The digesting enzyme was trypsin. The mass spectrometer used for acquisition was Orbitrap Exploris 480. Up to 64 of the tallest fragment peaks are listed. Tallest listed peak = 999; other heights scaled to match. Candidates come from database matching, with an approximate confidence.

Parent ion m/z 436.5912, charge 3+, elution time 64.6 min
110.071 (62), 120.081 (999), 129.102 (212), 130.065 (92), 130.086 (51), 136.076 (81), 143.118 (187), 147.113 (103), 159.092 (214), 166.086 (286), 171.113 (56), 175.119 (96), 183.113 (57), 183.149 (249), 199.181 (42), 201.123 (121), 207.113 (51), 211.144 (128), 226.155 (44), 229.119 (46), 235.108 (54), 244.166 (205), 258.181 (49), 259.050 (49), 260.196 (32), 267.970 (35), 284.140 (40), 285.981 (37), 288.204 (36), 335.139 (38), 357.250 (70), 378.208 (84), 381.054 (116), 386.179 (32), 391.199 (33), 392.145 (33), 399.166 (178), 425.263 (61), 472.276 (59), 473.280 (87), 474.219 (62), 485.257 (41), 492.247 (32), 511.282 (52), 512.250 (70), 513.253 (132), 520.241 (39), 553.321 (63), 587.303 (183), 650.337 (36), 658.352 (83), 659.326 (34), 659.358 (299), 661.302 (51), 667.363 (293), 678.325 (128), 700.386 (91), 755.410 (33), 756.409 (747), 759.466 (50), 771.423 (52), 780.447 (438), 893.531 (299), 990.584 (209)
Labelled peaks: 120.08 immonium F, 780.45 y6, 893.53 y7, 667.36 y5, 990.58 y8, 143.12 a2, 175.12 y1, 553.32 y4, 110.07 immonium H, 425.26 y3, 171.11 b2, 650.34 y5-NH3, 288.20 y2
Match: GLFPLLNQHLR (very high)
PTMs: none | Mass error: +0.6 ppm | Share of listed intensity explained: 35% | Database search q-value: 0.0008 | Precursor neutral mass: 1306.752 Da | Termini: one end was not made by the enzyme | Residues the ladder does not order: G1-L2